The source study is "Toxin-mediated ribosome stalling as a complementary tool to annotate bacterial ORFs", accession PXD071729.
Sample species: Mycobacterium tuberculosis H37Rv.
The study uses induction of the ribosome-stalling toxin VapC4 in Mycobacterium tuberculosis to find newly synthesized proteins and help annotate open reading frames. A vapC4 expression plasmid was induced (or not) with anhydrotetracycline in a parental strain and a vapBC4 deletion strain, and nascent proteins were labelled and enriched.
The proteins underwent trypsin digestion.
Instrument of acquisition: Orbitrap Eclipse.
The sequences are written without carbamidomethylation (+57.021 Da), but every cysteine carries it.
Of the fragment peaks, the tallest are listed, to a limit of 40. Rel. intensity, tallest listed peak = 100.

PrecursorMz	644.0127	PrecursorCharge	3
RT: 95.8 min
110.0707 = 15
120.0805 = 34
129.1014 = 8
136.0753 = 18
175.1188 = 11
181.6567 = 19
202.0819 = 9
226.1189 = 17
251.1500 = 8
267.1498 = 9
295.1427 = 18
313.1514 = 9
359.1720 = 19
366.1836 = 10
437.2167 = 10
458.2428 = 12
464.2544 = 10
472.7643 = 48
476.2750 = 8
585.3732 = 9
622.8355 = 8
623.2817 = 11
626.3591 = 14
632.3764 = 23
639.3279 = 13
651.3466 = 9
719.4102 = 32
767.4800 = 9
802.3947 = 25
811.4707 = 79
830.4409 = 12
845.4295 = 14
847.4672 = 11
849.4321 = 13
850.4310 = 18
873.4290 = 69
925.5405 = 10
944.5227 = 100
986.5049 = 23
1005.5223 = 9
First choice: LHPGSFYALPQSPQLFK [99%]
Modified residues: none; Chemical formula: C93H136N22O23; Precursor mass error: +0.7 ppm; Intensity explained: 67%; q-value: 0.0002; Source protein: Aspartate--tRNA(Asp/Asn) ligase (aspS, P9WFW3); Organism: Mycobacterium tuberculosis; Measured neutral mass: 1929.016 Da; Residues the ladder does not order: L1-H2, P3-F6, P13-K17
Peak assignments: 110.0707 = immonium H; 120.0805 = immonium F; 129.1014 = y1-H2O; 136.0753 = immonium Y; 226.1189 = PQ internal; 251.1500 = b2; 295.1427 = PQS-H2O internal; 313.1514 = PQS internal; 437.2167 = b8(2+); 464.2544 = y8-NH3(2+); 472.7643 = y8(2+); 623.2817 = PGSFYA internal; 632.3764 = y5; 639.3279 = b6; 651.3466 = PQSPQL internal; 719.4102 = y6; 802.3947 = b7; 830.4409 = y7-NH3; 845.4295 = a8; 847.4672 = y7; 873.4290 = b8; 944.5227 = y8; 986.5049 = b9